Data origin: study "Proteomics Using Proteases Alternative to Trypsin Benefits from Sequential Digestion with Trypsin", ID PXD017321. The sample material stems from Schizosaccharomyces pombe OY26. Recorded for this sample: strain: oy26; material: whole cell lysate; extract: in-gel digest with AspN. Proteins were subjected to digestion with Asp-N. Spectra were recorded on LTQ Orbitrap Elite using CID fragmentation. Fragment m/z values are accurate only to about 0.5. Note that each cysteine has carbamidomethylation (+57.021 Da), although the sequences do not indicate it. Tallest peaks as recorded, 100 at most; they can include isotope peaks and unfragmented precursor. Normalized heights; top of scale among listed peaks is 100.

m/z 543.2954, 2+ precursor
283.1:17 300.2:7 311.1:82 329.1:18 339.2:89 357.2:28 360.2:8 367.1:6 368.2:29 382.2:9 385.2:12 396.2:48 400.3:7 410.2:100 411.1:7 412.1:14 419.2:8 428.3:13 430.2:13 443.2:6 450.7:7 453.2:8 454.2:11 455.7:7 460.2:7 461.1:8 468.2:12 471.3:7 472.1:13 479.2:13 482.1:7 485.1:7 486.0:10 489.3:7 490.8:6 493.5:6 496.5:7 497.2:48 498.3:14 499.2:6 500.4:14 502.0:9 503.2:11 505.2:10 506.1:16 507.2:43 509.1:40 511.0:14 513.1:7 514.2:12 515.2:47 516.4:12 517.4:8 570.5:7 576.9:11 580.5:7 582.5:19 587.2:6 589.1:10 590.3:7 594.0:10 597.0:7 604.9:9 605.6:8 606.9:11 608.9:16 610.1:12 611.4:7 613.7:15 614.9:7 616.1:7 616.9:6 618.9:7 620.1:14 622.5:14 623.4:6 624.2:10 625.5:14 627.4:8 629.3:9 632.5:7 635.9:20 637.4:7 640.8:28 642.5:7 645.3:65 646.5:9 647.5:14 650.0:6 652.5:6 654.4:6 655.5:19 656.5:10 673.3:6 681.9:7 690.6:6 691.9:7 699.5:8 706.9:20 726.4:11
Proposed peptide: DDEAPKLKLG
Est. probability: 0.90
Molecular formula: C47H80N12O17; Error: -0.2 ppm; Intensity explained: 4%; Bond coverage: 3 of 9; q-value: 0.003; Stretches of unproven order: D1-E3, P5-K6, L7-G10
Fragment matches: [(655.5, "y6"), (430.2, "y4"), (726.4, "y7"), (656.5, "y6 13C"), (360.2, "b3")]